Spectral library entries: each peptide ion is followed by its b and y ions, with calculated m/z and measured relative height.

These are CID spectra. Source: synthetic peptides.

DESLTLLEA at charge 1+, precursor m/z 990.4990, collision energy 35
BEGIN PEAKS
332.109 : 8 = b3,
332.182 : 8 = y3,
445.193 : 19 = b4,
445.266 : 19 = y4,
546.241 : 66 = b5,
546.313 : 66 = y5,
659.325 : 271 = b6,
659.397 : 271 = y6,
746.429 : 28 = y7,
772.409 : 748 = b7,
875.472 : 2 = y8,
901.451 : 999 = b8
END PEAKS

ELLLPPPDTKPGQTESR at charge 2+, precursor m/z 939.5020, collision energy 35
BEGIN PEAKS
262.151 : 1 = y2,
356.218 : 45 = b3,
451.738 : 5 = y8++,
469.302 : 10 = b4,
492.241 : 6 = y4,
502.262 : 14 = y9++,
608.302 : 38 = y11++,
620.300 : 2 = y5,
656.828 : 115 = y12++,
663.408 : 5 = b6,
677.321 : 2 = y6,
693.885 : 1 = b13++,
705.355 : 999 = y13++,
761.897 : 48 = y14++,
774.374 : 96 = y7,
818.439 : 18 = y15++,
852.446 : 2 = b16++,
875.487 : 54 = b8,
902.469 : 23 = y8,
976.535 : 5 = b9,
1003.517 : 195 = y9,
1118.544 : 14 = y10,
1201.683 : 1 = b11,
1215.596 : 43 = y11,
1312.649 : 92 = y12,
1409.702 : 323 = y13,
1487.810 : 1 = b14,
1522.786 : 5 = y14,
1703.885 : 7 = b16
END PEAKS

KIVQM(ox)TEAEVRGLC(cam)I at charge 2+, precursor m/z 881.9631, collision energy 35
BEGIN PEAKS
292.133 : 59 = y2,
341.255 : 63 = b3,
405.217 : 20 = y3,
459.242 : 97 = b8++,
459.247 : 97 = y8++,
462.238 : 44 = y4,
469.313 : 96 = b4,
523.763 : 64 = b9++,
523.769 : 64 = y9++,
573.297 : 46 = b10++,
574.292 : 68 = y10++,
616.349 : 126 = b5,
618.339 : 225 = y5,
647.810 : 37 = y11++,
651.348 : 130 = b11++,
711.839 : 27 = y12++,
717.396 : 411 = b6,
717.408 : 411 = y6,
736.401 : 363 = b13++,
761.374 : 71 = y13++,
816.416 : 999 = b14++,
846.439 : 692 = b7,
846.450 : 692 = y7,
917.476 : 471 = b8,
917.487 : 471 = y8,
1046.519 : 324 = b9,
1046.530 : 324 = y9,
1145.587 : 217 = b10,
1147.578 : 271 = y10,
1294.613 : 133 = y11,
1301.688 : 38 = b11,
1358.710 : 111 = b12,
1422.672 : 121 = y12,
1471.794 : 24 = b13,
1521.740 : 183 = y13,
1634.824 : 11 = y14
END PEAKS

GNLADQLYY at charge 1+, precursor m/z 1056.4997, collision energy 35
BEGIN PEAKS
345.145 : 9 = y2,
356.193 : 10 = b4,
458.229 : 8 = y3,
471.220 : 29 = b5,
586.287 : 49 = y4,
599.278 : 123 = b6,
701.314 : 45 = y5,
712.362 : 596 = b7,
772.351 : 22 = y6,
875.426 : 999 = b8,
885.435 : 48 = y7,
999.478 : 1 = y8
END PEAKS

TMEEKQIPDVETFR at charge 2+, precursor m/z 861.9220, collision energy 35
BEGIN PEAKS
322.187 : 16 = y2,
362.138 : 45 = b3,
423.235 : 141 = y3,
432.217 : 4 = y7++,
479.239 : 12 = b8++,
491.181 : 109 = b4,
552.278 : 76 = y4,
586.287 : 11 = b10++,
616.835 : 98 = y10++,
619.276 : 98 = b5,
650.808 : 7 = b11++,
651.346 : 999 = y5,
681.357 : 119 = y11++,
701.332 : 4 = b12++,
745.878 : 87 = y12++,
747.334 : 296 = b6,
766.373 : 61 = y6,
811.398 : 21 = y13++,
863.426 : 28 = y7,
957.471 : 16 = b8,
976.510 : 562 = y8,
1072.498 : 151 = b9,
1104.568 : 531 = y9,
1171.566 : 47 = b10,
1232.663 : 96 = y10,
1300.609 : 37 = b11,
1361.706 : 34 = y11,
1401.657 : 6 = b12,
1490.749 : 17 = y12,
1548.725 : 13 = b13
END PEAKS

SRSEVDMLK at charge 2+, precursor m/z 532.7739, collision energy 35
BEGIN PEAKS
244.140 : 44 = b2,
260.197 : 124 = y2,
280.145 : 1 = b5++,
303.170 : 2 = y5++,
331.172 : 9 = b3,
337.659 : 18 = b6++,
391.237 : 655 = y3,
403.179 : 66 = b7++,
411.207 : 9 = y7++,
460.215 : 149 = b4,
489.258 : 56 = y8++,
506.264 : 104 = y4,
559.283 : 55 = b5,
605.333 : 85 = y5,
674.310 : 999 = b6,
734.375 : 31 = y6,
805.351 : 559 = b7,
821.407 : 99 = y7,
918.435 : 662 = b8
END PEAKS

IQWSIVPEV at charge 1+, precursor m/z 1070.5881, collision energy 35
BEGIN PEAKS
344.182 : 36 = y3,
428.229 : 14 = b3,
443.250 : 46 = y4,
515.261 : 32 = b4,
556.334 : 3 = y5,
628.345 : 107 = b5,
643.366 : 4 = y6,
727.414 : 999 = b6,
824.466 : 14 = b7,
829.445 : 48 = y7,
953.509 : 92 = b8,
957.504 : 4 = y8
END PEAKS

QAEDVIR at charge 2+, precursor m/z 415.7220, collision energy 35
BEGIN PEAKS
175.119 : 575 = y1,
200.103 : 68 = b2,
288.203 : 999 = y2,
316.174 : 126 = y5++,
329.146 : 47 = b3,
387.271 : 453 = y3,
444.173 : 25 = b4,
502.298 : 253 = y4,
543.241 : 27 = b5,
631.341 : 191 = y5,
656.325 : 52 = b6,
702.378 : 54 = y6
END PEAKS

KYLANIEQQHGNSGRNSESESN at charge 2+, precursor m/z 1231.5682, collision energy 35
BEGIN PEAKS
405.250 : 22 = b3,
476.287 : 91 = b4,
565.210 : 7 = y5,
590.330 : 80 = b5,
619.256 : 4 = y12++,
652.242 : 32 = y6,
703.414 : 215 = b6,
742.368 : 28 = b13++,
766.285 : 17 = y7,
832.456 : 351 = b7,
848.929 : 119 = b15++,
880.365 : 8 = y16++,
905.951 : 244 = b16++,
922.386 : 66 = y8,
936.907 : 18 = y17++,
949.467 : 140 = b17++,
960.515 : 222 = b8,
979.408 : 241 = y9,
993.928 : 203 = y18++,
1013.988 : 999 = b18++,
1029.447 : 198 = y19++,
1057.504 : 168 = b19++,
1066.440 : 331 = y10,
1085.989 : 584 = y20++,
1088.573 : 353 = b9,
1122.025 : 949 = b20++,
1165.541 : 531 = b21++,
1167.521 : 761 = y21++,
1180.483 : 310 = y11,
1225.632 : 3 = b10,
1237.504 : 175 = y12,
1282.654 : 186 = b11,
1374.563 : 865 = y13,
1396.697 : 322 = b12,
1483.729 : 119 = b13,
1502.621 : 257 = y14,
1540.750 : 49 = b14,
1630.680 : 424 = y15,
1696.851 : 114 = b15,
1759.723 : 359 = y16,
1810.894 : 46 = b16,
1872.807 : 117 = y17,
1986.850 : 94 = y18
END PEAKS

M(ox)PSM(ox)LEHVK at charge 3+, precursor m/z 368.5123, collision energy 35
BEGIN PEAKS
147.113 : 59 = y1,
192.124 : 31 = y3++,
245.095 : 39 = b2,
246.181 : 34 = y2,
256.645 : 51 = y4++,
313.187 : 68 = y5++,
332.127 : 999 = b3,
383.240 : 59 = y3,
386.705 : 31 = y6++,
429.678 : 70 = b7++,
430.221 : 155 = y7++,
478.747 : 368 = y8++,
479.163 : 368 = b4,
479.212 : 266 = b8++,
512.283 : 31 = y4,
592.247 : 11 = b5,
625.367 : 23 = y5,
721.290 : 5 = b6,
772.402 : 2 = y6,
858.348 : 4 = b7,
859.434 : 2 = y7
END PEAKS

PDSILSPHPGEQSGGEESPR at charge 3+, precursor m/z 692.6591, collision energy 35
BEGIN PEAKS
213.087 : 65 = b2,
244.627 : 2 = y4++,
272.172 : 12 = y2,
300.119 : 103 = b3,
359.204 : 46 = y3,
366.170 : 6 = y7++,
409.686 : 17 = y8++,
413.203 : 80 = b4,
424.219 : 18 = b8++,
472.745 : 3 = b9++,
473.715 : 8 = y9++,
488.246 : 55 = y4,
501.256 : 7 = b10++,
526.287 : 119 = b5,
538.236 : 4 = y10++,
565.777 : 16 = b11++,
613.319 : 78 = b6,
615.273 : 512 = y12++,
617.289 : 36 = y5,
629.807 : 29 = b12++,
673.323 : 25 = b13++,
674.310 : 212 = y6,
683.803 : 263 = y13++,
701.833 : 4 = b14++,
710.372 : 11 = b7,
730.344 : 3 = b15++,
731.332 : 70 = y7,
732.329 : 530 = y14++,
775.845 : 589 = y15++,
794.866 : 20 = b16++,
818.364 : 80 = y8,
832.387 : 999 = y16++,
847.431 : 172 = b8,
859.387 : 29 = b17++,
888.929 : 169 = y17++,
902.903 : 18 = b18++,
932.445 : 948 = y18++,
944.484 : 6 = b9,
946.422 : 34 = y9,
951.429 : 10 = b19++,
989.959 : 329 = y19++,
1001.505 : 2 = b10,
1075.465 : 16 = y10,
1130.548 : 8 = b11,
1132.487 : 41 = y11,
1229.539 : 171 = y12,
1258.606 : 3 = b12,
1345.638 : 1 = b13,
1366.598 : 7 = y13,
1459.681 : 1 = b15,
1463.651 : 4 = y14,
1550.683 : 4 = y15,
1717.766 : 1 = b17
END PEAKS

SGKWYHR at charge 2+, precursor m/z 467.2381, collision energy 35
BEGIN PEAKS
145.061 : 4 = b2,
175.119 : 158 = y1,
230.121 : 2 = b4++,
273.156 : 94 = b3,
312.178 : 175 = y2,
380.182 : 11 = b6++,
395.211 : 486 = y5++,
423.722 : 163 = y6++,
459.235 : 474 = b4,
475.241 : 486 = y3,
622.298 : 83 = b5,
661.320 : 999 = y4,
759.357 : 209 = b6,
789.415 : 17 = y5,
846.437 : 4 = y6
END PEAKS